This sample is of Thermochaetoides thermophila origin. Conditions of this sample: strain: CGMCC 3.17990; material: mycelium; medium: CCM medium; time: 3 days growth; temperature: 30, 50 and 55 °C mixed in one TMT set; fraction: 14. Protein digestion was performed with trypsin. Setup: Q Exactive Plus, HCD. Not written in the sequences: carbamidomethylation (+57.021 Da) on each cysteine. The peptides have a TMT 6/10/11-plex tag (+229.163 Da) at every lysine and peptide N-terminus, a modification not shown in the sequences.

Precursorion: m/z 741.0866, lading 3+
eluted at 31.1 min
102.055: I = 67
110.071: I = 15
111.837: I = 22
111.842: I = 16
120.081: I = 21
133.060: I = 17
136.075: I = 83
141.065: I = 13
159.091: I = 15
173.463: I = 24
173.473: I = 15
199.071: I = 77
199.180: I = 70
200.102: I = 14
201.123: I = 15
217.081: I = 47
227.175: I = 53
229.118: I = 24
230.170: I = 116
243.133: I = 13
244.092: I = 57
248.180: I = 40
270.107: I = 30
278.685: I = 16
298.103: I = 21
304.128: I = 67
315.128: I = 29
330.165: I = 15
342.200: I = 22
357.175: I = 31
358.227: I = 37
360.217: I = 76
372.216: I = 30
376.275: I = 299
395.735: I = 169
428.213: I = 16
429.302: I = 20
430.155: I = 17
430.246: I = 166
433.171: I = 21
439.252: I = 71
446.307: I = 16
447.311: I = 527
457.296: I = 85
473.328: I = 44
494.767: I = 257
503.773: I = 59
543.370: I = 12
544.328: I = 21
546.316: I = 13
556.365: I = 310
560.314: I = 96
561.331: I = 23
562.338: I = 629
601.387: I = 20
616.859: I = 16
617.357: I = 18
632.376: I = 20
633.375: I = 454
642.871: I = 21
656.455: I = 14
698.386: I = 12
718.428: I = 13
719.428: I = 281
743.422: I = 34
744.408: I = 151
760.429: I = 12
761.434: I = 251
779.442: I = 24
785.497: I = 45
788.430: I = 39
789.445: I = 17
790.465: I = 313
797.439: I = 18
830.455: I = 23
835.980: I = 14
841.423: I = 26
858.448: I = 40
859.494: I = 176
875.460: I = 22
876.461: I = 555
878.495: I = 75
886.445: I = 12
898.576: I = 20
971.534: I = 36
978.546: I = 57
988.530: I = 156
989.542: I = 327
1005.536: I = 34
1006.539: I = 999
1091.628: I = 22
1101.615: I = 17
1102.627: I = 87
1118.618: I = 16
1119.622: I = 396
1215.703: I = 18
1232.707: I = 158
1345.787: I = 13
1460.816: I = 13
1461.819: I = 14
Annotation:
immonium E: 102.055
immonium Y: 136.075
internal-SE-H2O: 199.071
internal-IL-CO: 199.180
internal-QA: 200.102
internal-ID-CO: 201.123
internal-SE: 217.081
internal-IL: 227.175
internal-ID: 229.118
whole tag: 230.170
internal-EI: 243.133
internal-DQ: 244.092
internal-DQA: 315.128
internal-SEI: 330.165
internal-LID: 342.200
internal-IDQ: 357.175
b1: 358.227
y5-H2O²⁺: 372.216
y1: 376.275
internal-IDQA: 428.213
a2: 429.302
internal-DQAD: 430.155
y2: 447.311
b2: 457.296
y3-H2O: 544.328
b3: 556.365
y3: 562.338
y4: 633.375
b4: 719.428
y5-H2O: 743.422
y5-NH3: 744.408
y5: 761.434
b5: 790.465
y6-H2O: 858.448
b6-H2O: 859.494
y6: 876.461
y7-H2O: 971.534
a7: 978.546
b7-H2O: 988.530
y7: 989.542
b7: 1006.539
a8: 1091.628
b8-H2O: 1101.615
y8: 1102.627
b8: 1119.622
y9: 1215.703
b9: 1232.707
b10: 1345.787
b11: 1460.816
b11 13C: 1461.819
Candidate: QVVYASEILIDQADAK
Estimated confidence: firm, 99%
Calculated monoisotopic mass: 2220.2407 Da
Error: -1.2 ppm
Matched intensity: 79%
Cleavages seen: 14 of 15
Protein's organism: Chaetomium thermophilum
Observed mass: 2220.238 Da
Stretches of unproven order: S6-E7